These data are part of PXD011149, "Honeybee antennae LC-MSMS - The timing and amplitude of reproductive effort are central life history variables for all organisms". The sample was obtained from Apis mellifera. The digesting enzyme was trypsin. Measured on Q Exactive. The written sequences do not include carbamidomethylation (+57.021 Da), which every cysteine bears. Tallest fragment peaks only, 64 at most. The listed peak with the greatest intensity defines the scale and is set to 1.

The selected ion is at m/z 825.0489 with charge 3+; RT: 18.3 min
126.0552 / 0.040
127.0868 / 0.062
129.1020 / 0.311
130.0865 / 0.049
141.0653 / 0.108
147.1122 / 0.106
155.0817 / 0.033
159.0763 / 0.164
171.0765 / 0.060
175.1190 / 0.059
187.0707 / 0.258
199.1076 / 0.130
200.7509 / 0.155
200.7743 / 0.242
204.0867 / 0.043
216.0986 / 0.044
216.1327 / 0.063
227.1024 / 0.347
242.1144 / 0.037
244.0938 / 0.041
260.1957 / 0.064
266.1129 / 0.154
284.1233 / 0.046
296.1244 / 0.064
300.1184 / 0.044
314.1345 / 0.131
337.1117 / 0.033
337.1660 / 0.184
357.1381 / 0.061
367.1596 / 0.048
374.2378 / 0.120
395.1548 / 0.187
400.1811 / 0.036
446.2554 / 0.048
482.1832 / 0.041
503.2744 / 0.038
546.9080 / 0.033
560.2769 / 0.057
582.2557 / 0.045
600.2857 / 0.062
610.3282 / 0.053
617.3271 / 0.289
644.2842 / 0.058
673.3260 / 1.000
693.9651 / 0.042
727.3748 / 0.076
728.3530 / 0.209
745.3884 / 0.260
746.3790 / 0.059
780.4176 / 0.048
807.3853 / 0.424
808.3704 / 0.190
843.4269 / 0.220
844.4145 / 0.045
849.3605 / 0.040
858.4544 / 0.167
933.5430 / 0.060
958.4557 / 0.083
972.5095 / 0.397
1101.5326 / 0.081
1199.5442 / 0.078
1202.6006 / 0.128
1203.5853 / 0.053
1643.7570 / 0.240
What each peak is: y1-H2O+ at 129.1020; y1-NH3+ at 130.0865; y1+ at 147.1122; a2+ at 159.0763; b2+ at 187.0707; y2+ at 260.1957; b3-H2O+ at 266.1129; b3+ at 284.1233; internal PES-H2O at 296.1244; internal PES at 314.1345; y3+ at 374.2378; b4-H2O+ at 395.1548; b5-H2O+ at 482.1832; y4+ at 503.2744; y5+ at 617.3271; internal PESDSK at 644.2842; y6-H2O+ at 727.3748; y6-NH3+ at 728.3530; y6+ at 745.3884; y7+ at 858.4544; y8+ at 972.5095; y9+ at 1101.5326; y10+ at 1202.6006; y14+ at 1643.7570
Sequence: EGPESDSKPESQTENLQNENLK (99%)
PTMs: none
Chemical formula: C100H161N29O44
Matched intensity: 45%
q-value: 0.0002
Organism: Apis mellifera
Stretches of unproven order: E1-G2, E4-K8, P9-Q12